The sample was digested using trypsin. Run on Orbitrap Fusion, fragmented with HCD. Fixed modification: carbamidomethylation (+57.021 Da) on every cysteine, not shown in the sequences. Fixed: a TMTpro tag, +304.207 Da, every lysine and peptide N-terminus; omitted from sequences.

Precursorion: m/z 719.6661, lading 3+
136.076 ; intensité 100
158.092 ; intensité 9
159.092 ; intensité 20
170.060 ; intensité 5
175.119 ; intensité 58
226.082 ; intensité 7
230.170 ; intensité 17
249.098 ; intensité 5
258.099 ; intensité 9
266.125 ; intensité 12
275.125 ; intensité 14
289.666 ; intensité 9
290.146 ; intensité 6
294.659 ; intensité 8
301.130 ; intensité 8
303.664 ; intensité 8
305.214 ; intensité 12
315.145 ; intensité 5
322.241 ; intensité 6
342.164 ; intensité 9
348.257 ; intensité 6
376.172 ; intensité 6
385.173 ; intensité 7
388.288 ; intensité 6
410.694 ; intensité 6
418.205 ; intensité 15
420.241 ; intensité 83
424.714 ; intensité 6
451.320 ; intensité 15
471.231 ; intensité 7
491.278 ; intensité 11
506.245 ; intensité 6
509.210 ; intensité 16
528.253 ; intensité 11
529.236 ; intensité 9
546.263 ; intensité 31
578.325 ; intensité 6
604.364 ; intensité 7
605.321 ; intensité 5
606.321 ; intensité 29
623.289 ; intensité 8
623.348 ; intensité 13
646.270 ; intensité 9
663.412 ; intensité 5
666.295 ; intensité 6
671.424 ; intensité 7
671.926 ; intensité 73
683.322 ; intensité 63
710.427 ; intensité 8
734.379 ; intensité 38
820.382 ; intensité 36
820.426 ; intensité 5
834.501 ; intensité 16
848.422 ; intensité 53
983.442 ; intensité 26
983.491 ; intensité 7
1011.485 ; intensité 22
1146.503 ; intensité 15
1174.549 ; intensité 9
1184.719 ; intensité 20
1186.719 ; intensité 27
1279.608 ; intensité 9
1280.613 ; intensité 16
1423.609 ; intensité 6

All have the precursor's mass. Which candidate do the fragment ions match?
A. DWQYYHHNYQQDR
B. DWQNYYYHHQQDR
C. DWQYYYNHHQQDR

B

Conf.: secure, 99%
Peak annotations: imm(Y) 136.076, y1-NH3 158.092, imm(W) 159.092, y1 175.119, int. HQ 266.125, int. HH 275.125, y2 290.146, int. YH 301.130, cleaved tag 305.214, int. WQ 315.145, y5^2 342.164, y6^2 410.694, y3 418.205, b1 420.241, int. HQQD 509.210, y4-H2O 528.253, y4-NH3 529.236, y4 546.263, a2 578.325, b2 606.321, y5-NH3 666.295, y5 683.322, b3 734.379, y6 820.382, a4 820.426, b4 848.422, y7 983.442, a5 983.491, b5 1011.485, y8 1146.503, b6 1174.549, y10 1423.609